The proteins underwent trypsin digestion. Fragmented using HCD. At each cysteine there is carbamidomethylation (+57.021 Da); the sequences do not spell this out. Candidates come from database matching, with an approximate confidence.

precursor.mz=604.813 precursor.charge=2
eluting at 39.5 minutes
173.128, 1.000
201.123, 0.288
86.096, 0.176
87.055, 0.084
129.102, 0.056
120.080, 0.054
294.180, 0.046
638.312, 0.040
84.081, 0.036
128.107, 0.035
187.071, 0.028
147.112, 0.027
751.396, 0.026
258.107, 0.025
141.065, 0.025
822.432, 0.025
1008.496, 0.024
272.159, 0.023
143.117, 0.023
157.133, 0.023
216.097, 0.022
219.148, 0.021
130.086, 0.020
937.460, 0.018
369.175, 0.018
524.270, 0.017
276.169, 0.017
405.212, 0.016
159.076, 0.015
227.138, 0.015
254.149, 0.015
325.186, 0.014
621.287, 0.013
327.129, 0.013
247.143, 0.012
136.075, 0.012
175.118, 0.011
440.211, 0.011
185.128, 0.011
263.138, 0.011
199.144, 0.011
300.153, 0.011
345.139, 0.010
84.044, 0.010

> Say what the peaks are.
y1 +K 147.11, y2 +F 294.18, y4 +TE 524.27, y5 +N 638.31, y6 +I 751.40, y7 +A 822.43, y8 +D 937.46, y9 +A 1008.50, b2 +SL 201.12, b3 +A 272.16, y1-H2O 129.10, y1-NH3 130.09, y2-H2O 276.17, y3-H2O 405.21, y5-NH3 621.29, b3-H2O 254.15, b4-H2O 369.18, b5-H2O 440.21, a2 173.13, int LA-CO 157.13, int AD-CO 159.08, int LA 185.13, int AD 187.07, int NT 216.10, int ADA 258.11, int LAD 300.15, int NTE-H2O 327.13, int NTE 345.14, immonium E-H2O 84.04, immonium K-NH3 84.08, immonium L/I 86.10, immonium N 87.06, immonium F 120.08

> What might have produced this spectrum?
SLADAINTEFK 0.99

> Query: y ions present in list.
y1, y2, y4, y5, y6, y7, y8 and y9.

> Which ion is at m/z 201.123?
The peak at m/z 201.123 is b2: the first 2 residues (SL), charge 1+.